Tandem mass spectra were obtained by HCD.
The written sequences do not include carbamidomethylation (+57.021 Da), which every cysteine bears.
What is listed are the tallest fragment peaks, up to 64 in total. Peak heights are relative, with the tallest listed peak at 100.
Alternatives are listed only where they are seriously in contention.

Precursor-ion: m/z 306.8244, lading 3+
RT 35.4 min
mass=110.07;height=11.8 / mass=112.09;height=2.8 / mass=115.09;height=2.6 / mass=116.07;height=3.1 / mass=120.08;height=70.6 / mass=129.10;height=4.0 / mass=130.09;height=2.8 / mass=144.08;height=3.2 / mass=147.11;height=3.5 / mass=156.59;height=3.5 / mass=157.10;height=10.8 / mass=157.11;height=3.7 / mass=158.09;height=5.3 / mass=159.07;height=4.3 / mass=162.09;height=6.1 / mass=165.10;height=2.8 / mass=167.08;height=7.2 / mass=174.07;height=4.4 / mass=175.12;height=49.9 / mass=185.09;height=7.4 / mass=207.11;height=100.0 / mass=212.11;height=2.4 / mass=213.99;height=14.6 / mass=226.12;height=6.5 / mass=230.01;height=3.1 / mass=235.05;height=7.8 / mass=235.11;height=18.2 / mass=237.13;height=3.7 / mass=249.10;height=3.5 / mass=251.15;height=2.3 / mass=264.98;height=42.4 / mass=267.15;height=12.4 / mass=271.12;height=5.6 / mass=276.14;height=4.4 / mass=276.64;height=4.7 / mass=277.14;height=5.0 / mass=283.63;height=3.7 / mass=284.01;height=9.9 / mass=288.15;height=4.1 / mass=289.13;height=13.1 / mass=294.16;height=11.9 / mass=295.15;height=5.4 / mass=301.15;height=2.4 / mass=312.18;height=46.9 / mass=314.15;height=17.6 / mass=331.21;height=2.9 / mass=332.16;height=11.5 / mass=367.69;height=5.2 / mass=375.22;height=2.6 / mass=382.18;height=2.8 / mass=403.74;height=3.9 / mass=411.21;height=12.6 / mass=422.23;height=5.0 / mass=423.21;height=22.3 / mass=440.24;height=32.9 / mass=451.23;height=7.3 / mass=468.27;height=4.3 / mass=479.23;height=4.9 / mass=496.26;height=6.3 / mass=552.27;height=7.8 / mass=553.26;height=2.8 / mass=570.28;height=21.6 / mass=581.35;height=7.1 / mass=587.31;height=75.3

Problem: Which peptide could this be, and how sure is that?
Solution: PSFFQHR
Assignment confidence: 0.99

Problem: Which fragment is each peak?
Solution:
y1	175.12
y2	312.18
y2²⁺	156.59
y3	440.24
y4	587.31
y4²⁺	294.16
y5²⁺	367.69
y6²⁺	411.21
b2	185.09
b3	332.16
b4	479.23
y1-H2O	157.11
y1-NH3	158.09
y3-H2O	422.23
y3-NH3	423.21
y3-NH3²⁺	212.11
y4-NH3	570.28
b2-H2O	167.08
b3-H2O	314.15
a2	157.10
a4	451.23
parent-NH3³⁺	301.15
int(SF-CO)	207.11
int(SF)	235.11
int(FF-CO)	267.15
int(FQ)	276.14
int(FF)	295.15
int(SFF)	382.18
imm(H)	110.07
imm(R-NH3)	112.09
imm(F)	120.08

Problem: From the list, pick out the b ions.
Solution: b2, b3 and b4.